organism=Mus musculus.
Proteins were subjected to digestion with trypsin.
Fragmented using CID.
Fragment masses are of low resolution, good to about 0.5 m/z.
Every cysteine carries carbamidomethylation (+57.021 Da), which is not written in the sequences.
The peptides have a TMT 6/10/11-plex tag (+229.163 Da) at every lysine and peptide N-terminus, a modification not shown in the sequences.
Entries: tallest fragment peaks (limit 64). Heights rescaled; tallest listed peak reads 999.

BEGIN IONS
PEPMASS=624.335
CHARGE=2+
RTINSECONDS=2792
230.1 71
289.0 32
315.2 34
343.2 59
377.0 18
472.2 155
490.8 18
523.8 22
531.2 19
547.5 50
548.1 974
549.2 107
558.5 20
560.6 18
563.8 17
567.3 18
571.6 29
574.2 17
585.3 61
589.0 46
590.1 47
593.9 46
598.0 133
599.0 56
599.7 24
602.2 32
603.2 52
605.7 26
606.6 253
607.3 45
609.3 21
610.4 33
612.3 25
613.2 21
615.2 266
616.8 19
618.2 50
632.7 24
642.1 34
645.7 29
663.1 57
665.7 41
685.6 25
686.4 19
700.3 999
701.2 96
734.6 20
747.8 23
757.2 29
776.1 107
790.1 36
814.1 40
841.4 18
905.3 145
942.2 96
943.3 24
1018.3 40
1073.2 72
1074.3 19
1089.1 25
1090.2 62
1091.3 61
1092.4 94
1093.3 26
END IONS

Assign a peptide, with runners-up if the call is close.
LELDGGQMR
P(correct): 99%

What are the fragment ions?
{"y2-NH3+": 289.0, "a1+": 315.2, "b1+": 343.2, "b2+": 472.2, "y5+": 548.1, "y5+ isotope": 549.2, "b3-H2O+": 567.3, "b3+": 585.3, "p-H2O++": 615.2, "y6+": 663.1, "b4+": 700.3, "b4+ isotope": 701.2, "b5+": 757.2, "y7+": 776.1, "y8+": 905.3, "b7+": 942.2, "b7+ isotope": 943.3}

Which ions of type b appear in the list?
b1, b2, b3, b4, b5 and b7.

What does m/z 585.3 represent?
For m/z 585.3, the assignment is b3+: the first 3 residues (LEL), charge 1+.